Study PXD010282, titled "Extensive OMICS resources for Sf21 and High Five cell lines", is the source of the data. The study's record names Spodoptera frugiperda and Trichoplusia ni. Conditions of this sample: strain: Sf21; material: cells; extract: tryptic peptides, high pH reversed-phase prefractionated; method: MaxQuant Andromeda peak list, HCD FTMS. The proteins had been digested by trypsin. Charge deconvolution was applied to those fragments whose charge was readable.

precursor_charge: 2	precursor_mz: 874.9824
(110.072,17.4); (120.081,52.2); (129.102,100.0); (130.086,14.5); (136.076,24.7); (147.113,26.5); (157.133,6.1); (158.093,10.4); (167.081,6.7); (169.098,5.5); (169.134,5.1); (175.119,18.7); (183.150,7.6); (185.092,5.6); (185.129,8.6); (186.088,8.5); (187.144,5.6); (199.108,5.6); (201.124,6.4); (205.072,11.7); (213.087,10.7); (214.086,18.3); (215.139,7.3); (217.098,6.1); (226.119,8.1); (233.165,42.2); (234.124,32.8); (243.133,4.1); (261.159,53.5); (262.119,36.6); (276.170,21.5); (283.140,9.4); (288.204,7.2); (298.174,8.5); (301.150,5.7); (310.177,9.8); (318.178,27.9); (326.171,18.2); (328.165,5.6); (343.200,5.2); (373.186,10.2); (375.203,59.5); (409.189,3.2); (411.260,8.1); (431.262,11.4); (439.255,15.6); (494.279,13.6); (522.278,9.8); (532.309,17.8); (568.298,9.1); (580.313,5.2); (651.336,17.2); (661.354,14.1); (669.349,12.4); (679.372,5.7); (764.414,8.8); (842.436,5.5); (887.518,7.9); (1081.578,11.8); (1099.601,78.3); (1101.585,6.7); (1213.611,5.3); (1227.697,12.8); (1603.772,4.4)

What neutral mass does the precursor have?
1747.950 Da, which is the difference m/z − 1.00728 multiplied by 2.

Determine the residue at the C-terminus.
K, lysine.

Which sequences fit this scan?
LFNFKPDLIETIGNK
Estimated confidence: 99%
Could also be: -

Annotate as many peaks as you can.
| m/z | ion |
|---|---|
| 147.11 | y1 |
| 318.18 | y3 |
| 431.26 | y4 |
| 532.31 | y5 |
| 661.35 | y6 |
| 887.52 | y8 |
| 1099.60 | y10 |
| 1227.70 | y11 |
| 261.16 | b2 |
| 375.20 | b3 |
| 129.10 | y1-H2O |
| 130.09 | y1-NH3 |
| 301.15 | y3-NH3 |
| 679.37 | y12-NH3 2+ |
| 233.17 | a2 |
| 185.09 | internal-PD-CO |
| 187.14 | internal-TI-CO |
| 213.09 | internal-PD |
| 215.14 | internal-TI |
| 234.12 | internal-FN-CO |
| 243.13 | internal-IE |
| 262.12 | internal-FN |
| 276.17 | internal-FK |
| 326.17 | internal-PDL |
| 409.19 | internal-FNF |
| 439.26 | internal-PDLI |
| 568.30 | internal-PDLIE |
| 669.35 | internal-PDLIET |
| 120.08 | imm. F |

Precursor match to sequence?
Using the theoretical m/z of 874.9827, one obtains an error of -0.4 ppm.